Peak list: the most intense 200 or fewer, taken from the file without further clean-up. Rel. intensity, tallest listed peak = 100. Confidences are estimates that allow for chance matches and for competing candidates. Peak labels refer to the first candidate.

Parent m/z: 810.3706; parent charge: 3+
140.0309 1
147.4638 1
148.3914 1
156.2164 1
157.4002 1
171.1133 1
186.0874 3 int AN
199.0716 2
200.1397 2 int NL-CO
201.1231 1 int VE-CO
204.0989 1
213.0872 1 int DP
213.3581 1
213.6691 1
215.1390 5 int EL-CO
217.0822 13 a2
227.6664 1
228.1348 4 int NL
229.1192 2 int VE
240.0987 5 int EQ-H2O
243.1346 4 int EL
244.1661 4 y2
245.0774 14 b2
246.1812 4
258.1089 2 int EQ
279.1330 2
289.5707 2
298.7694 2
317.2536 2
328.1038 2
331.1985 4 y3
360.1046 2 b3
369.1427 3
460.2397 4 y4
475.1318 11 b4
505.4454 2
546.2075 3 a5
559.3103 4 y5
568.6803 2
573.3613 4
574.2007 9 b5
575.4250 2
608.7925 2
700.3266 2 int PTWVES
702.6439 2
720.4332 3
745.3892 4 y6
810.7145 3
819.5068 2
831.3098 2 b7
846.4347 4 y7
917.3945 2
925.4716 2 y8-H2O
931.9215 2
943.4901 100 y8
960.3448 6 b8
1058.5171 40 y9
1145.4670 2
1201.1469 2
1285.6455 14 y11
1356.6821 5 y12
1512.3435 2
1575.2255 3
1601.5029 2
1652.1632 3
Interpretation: DEDDVEQELANLDPTWVESPK
Reliability: near certain, 99%
Mods: none
Molecular formula: C104H157N25O42
Explained intensity: 80%
Backbone bonds with an ion: 16 of 20
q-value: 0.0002
Source protein: SRSF protein kinase 2 (Srpk2, O54781)
Organism: Mus musculus
Neutral mass: 2428.090 Da

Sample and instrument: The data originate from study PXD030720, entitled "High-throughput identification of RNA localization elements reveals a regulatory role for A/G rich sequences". Source species: Mus musculus. Sample details: material: RNA pull-down eluate from differentiated neuronal cell lysate; extract: desthiobiotinylated RNA affinity purification. Cleaved with trypsin. MS used: Q Exactive HF. Where isotope peaks gave a fragment's charge, it was converted to its singly charged m/z.